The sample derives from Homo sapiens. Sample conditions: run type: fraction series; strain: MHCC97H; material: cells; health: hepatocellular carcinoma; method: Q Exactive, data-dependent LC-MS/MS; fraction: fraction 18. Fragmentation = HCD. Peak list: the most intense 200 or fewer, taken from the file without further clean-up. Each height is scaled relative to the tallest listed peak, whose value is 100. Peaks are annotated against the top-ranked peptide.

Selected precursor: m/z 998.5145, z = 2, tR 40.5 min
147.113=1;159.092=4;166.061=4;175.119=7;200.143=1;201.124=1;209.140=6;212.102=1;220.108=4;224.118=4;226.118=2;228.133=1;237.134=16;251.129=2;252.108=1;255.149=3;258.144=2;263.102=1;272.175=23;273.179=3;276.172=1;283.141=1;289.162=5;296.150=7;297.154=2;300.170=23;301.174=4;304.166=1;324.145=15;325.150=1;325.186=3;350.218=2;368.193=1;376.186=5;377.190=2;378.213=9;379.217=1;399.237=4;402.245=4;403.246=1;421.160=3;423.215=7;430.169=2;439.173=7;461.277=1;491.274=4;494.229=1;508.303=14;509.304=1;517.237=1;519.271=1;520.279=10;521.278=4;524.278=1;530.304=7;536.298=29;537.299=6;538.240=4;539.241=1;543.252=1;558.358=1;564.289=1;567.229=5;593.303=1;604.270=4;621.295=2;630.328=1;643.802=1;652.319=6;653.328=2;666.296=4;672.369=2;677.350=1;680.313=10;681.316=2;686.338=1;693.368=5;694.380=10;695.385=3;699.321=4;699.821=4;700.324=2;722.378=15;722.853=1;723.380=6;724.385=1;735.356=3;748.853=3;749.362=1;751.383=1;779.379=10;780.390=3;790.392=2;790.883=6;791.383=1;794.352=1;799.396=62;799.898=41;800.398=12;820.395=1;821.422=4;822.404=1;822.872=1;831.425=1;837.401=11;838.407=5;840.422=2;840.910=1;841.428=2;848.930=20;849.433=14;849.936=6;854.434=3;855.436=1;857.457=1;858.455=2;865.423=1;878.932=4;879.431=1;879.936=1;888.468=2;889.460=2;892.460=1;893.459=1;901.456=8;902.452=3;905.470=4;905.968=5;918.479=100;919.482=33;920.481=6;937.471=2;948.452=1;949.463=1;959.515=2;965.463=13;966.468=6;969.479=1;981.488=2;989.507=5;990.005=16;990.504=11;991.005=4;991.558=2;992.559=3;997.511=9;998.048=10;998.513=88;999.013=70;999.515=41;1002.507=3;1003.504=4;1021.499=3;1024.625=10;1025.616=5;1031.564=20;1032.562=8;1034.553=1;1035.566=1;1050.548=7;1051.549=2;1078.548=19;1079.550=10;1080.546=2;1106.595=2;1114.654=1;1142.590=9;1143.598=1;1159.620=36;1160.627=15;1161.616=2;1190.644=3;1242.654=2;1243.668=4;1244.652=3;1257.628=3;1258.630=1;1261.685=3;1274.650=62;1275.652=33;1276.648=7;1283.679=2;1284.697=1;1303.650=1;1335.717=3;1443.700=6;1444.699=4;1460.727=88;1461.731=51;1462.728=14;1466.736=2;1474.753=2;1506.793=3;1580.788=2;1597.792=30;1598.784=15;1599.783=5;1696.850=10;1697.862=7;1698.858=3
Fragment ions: 175.119 = y(1) +R; 289.162 = y(2) +N; 402.245 = y(3) +L; 530.304 = y(4) +Q; 693.368 = y(5) +Y; 821.422 = y(6) +Q; 918.479 = y(7) +P; 1031.564 = y(8) +L; 1159.620 = y(9) +Q; 1274.650 = y(10) +D; 1460.727 = y(11) +W; 1597.792 = y(12) +H; 799.396 = y(12)^2; 1696.850 = y(13) +V; 848.930 = y(13)^2; 905.470 = y(14)^2 +I; 300.170 = b(2) +WI; 399.237 = b(3) +V; 536.298 = b(4) +H; 722.378 = b(5) +W; 837.401 = b(6) +D; 965.463 = b(7) +Q; 1078.548 = b(8) +L; 1303.650 = b(10) +PQ; 854.434 = b(13)^2 +YQL; 901.456 = y(7)-NH3; 1142.590 = y(9)-NH3; 1257.628 = y(10)-NH3; 1443.700 = y(11)-NH3; 790.392 = y(12)-H2O^2; 790.883 = y(12)-NH3^2; 840.422 = y(13)-NH3^2; 272.175 = a(2); 508.303 = a(4); 694.380 = a(5); 937.471 = a(7); 1050.548 = a(8); 989.507 = precursor-H2O^2; 990.005 = precursor-NH3^2; 998.513 = precursor^2; 209.140 = internal VH-CO; 226.118 = internal PQ; 228.133 = internal LN; 237.134 = internal VH; 296.150 = internal HW-CO; 324.145 = internal HW; 350.218 = internal IVH; 423.215 = internal VHW; 430.169 = internal WDQ; 439.173 = internal HWD; 517.237 = internal PQYQ; 538.240 = internal VHWD; 543.252 = internal WDQL; 567.229 = internal HWDQ; 630.328 = internal PQYQL; 159.092 = imm. W; 273.179 = a(2) isotope; 297.154 = internal HW-CO isotope; 301.174 = b(2) isotope; 325.150 = internal HW isotope; 403.246 = y(3) isotope; 509.304 = a(4) isotope; 537.299 = b(4) isotope; 539.241 = internal VHWD isotope; 695.385 = a(5) isotope; 723.380 = b(5) isotope; 724.385 = b(5) 2nd isotope; 791.383 = y(12)-NH3^2 isotope; 799.898 = y(12)^2 isotope; 800.398 = y(12)^2 2nd isotope; 838.407 = b(6) isotope; 849.433 = y(13)^2 isotope; 849.936 = y(13)^2 2nd isotope; 902.452 = y(7)-NH3 isotope; 905.968 = y(14)^2 isotope; 919.482 = y(7) isotope; 920.481 = y(7) 2nd isotope; 966.468 = b(7) isotope; 990.504 = precursor-NH3^2 isotope; 991.005 = precursor-NH3^2 2nd isotope; 999.013 = precursor^2 isotope; 999.515 = precursor^2 2nd isotope; 1032.562 = y(8) isotope; 1051.549 = a(8) isotope; 1079.550 = b(8) isotope; 1080.546 = b(8) 2nd isotope; 1143.598 = y(9)-NH3 isotope; 1160.627 = y(9) isotope; 1258.630 = y(10)-NH3 isotope; 1275.652 = y(10) isotope; 1276.648 = y(10) 2nd isotope; 1444.699 = y(11)-NH3 isotope; 1461.731 = y(11) isotope; 1462.728 = y(11) 2nd isotope; 1598.784 = y(12) isotope; 1599.783 = y(12) 2nd isotope; 1697.862 = y(13) isotope; 1698.858 = y(13) 2nd isotope
What it could be:
- WIVHWDQLPQYQLNR	0.99
Formula: C94H134N26O23; Calculated mass: 1995.0115 Da; Precursor mass error: +1.5 ppm; Cleavages seen: 14 of 14; Source protein: Ribosomal protein S6 kinase alpha-3 (RPS6KA3, P51812); Organism: Homo sapiens; Residues whose order the peaks leave open: none